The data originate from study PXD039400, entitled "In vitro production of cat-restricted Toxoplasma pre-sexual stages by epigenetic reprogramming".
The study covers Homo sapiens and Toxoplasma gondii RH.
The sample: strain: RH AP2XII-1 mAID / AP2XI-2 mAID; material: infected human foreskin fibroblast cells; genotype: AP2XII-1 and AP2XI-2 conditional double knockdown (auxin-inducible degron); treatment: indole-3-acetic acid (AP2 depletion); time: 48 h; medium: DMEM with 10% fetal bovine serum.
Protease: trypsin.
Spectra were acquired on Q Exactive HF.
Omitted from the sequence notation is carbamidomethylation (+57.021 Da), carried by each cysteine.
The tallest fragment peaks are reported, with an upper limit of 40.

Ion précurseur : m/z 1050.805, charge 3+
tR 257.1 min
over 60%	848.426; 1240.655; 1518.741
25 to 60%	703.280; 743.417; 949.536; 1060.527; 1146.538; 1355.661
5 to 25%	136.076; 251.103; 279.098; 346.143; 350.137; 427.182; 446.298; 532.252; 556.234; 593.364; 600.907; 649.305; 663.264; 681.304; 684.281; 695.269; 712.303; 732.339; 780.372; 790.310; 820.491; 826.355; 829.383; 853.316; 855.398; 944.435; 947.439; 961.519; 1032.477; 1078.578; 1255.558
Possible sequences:
1. YDAGDSEDPHESVMVYDYQENLFSLVK (confidence 90%)
PTMs: none | Matched intensity: 40% | Protein match: Kelch motif domain-containing protein (BN1205_059110, A0A0F7UUP1) | Protein positions: 83-109 | Organism: Toxoplasma gondii | Precursor neutral mass: 3149.393 Da | Stretches of unproven order: Y1-D2, G4-V15, Y16-D17, Y18-Q19, N21-L22, S24-K27
Peak identities: 446.298 [y4+] | 593.364 [y5+] | 820.491 [y7+] | 949.536 [y8+] | 1240.655 [y10+] | 1518.741 [y12+] | 279.098 [b2+] | 350.137 [b3+] | 251.103 [a2+] | 681.304 [int. PHESVM] | 136.076 [immonium Y]